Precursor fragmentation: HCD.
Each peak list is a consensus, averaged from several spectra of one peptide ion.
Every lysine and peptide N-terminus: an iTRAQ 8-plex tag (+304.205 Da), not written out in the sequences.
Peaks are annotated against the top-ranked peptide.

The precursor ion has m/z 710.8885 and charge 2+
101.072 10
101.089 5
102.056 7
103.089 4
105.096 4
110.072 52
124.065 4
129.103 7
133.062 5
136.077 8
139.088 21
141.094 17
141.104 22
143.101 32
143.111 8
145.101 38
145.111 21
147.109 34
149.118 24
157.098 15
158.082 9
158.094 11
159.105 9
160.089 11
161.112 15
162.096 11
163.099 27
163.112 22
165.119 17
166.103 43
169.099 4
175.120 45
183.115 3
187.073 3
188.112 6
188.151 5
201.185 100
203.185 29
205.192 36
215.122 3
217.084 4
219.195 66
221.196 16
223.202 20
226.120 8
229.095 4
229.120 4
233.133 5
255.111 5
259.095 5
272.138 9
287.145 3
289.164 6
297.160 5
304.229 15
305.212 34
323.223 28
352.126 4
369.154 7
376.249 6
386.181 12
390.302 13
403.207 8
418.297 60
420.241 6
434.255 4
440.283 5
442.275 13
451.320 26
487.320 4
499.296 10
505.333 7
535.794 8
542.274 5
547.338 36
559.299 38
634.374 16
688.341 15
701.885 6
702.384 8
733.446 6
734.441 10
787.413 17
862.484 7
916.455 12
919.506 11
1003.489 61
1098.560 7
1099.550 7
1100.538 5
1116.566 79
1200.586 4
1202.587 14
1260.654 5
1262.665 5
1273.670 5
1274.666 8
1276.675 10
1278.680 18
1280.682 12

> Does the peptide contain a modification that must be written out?
Negative.

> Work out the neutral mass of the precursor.
1419.762 Da [(m/z − 1.00728) × 2].

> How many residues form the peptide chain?
Peptide length = 10 residues.

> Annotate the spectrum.
y9 at 1003.489, b1 at 418.297, y1 at 175.120, y5 at 559.299, whole tag at 305.212, y7 at 787.413, b3 at 634.374, y6 at 688.341, a1 at 390.302, y3-NH3 at 386.181, y8 at 916.455, y1-NH3 at 158.094, b6 at 919.506, y2-NH3 at 272.138, p-NH3++ at 702.384, y3 at 403.207, b5 at 862.484, b2 at 505.333, immonium E at 102.056, p-H2O++ at 701.885, b4 at 733.446, y2 at 289.164, y5-NH3 at 542.274, b2-H2O at 487.320

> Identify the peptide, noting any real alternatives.
LSEVEGVNNR (prob. 0.99)